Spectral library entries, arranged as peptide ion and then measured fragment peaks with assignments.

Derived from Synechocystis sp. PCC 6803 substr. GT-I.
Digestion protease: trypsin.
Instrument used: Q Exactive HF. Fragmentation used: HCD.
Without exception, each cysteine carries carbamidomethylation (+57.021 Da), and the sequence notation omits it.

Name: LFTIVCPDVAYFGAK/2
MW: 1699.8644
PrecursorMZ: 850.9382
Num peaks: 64
120.081 21 F immonium
133.043 6 C(cam) immonium
147.113 5 y1
159.092 9
169.134 5
171.113 7 int(VA)
185.165 5 int(IV-28)
187.144 22 int(TI-28)
197.129 6 int(TI-18)
213.160 6 int(IV)
215.139 20 int(TI)
221.129 9 int(FT-28)
231.113 4 int(FT-18)
233.165 35 a2
242.150 7
249.124 11 int(FT)
260.107 11 int(VC)
261.160 42 b2
275.171 9 y3
288.134 8
296.197 4 int(TIV-18)
312.155 4 int(PDV)
314.208 9 int(TIV)
316.202 4
318.181 6
344.197 61 b3-18
362.208 55 b3
364.150 7
369.193 4
373.191 5 int(IVC)
383.192 4 int(PDVA)
422.240 20 y4
429.286 14
443.265 10
447.297 7 a4
457.281 23 b4-18
461.276 9 int(FTIV)
470.240 6 int(IVCP)
472.186 5 int(VCPD)
475.291 8 b4
488.250 6
543.225 5
546.257 6 int(PDVAY)
546.367 4
556.350 6 b5-18
564.263 10 y10^2+
585.304 17 y5
656.341 17 y6
706.286 6
755.409 15 y7
800.387 5
841.277 8
845.780 7
870.437 7 y8
881.359 4
902.969 9
967.489 100 y9
1110.492 6 y10-17
1127.519 83 y10
1136.564 4
1226.589 63 y11
1339.674 12 y12
1440.720 15 y13
1502.711 5
Confidence in the match: 0.99

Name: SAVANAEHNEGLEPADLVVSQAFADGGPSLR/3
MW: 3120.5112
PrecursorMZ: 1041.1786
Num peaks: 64
258.144 4 b3
284.124 50 int(PAD)
287.135 5 int(SQA)
336.155 5
348.155 7
369.213 7
390.210 5
395.154 5
397.208 18 int(GLEP)
413.167 5 int(EPAD)
437.203 4
472.288 17 y4
489.278 5
496.278 14 int(PADLV)
529.309 8 y5
532.273 4
575.252 4
582.256 5
586.331 35 y6
595.342 6 int(PADLVV)
600.264 5
661.803 6 b13^2+
695.337 4
701.359 20 y7
701.426 4
713.347 4
772.394 25 y8
780.358 4 b8
794.848 3 b16-17^2+
803.359 16 b16^2+
851.394 3 b17-17^2+
859.903 14 b17^2+
900.451 4
909.436 7 b18^2+
919.463 56 y9
990.500 40 y10
1023.448 10 b10
1025.610 39
1033.530 5
1065.456 5
1080.472 8 b11
1101.538 5 y11-17
1102.538 10
1115.613 5
1118.558 16 y11
1140.640 6
1187.565 5
1193.555 26 b12
1197.658 34
1205.591 58 y12
1268.697 30
1275.661 3
1304.662 45 y13
1306.649 6
1322.598 100 b13
1367.764 29
1403.727 14 y14
1480.850 11
1490.686 5 b15
1551.885 5
1605.713 12 b16
1718.796 6 b17
1817.864 9 b18
1916.936 7 b19
Confidence in the match: 0.99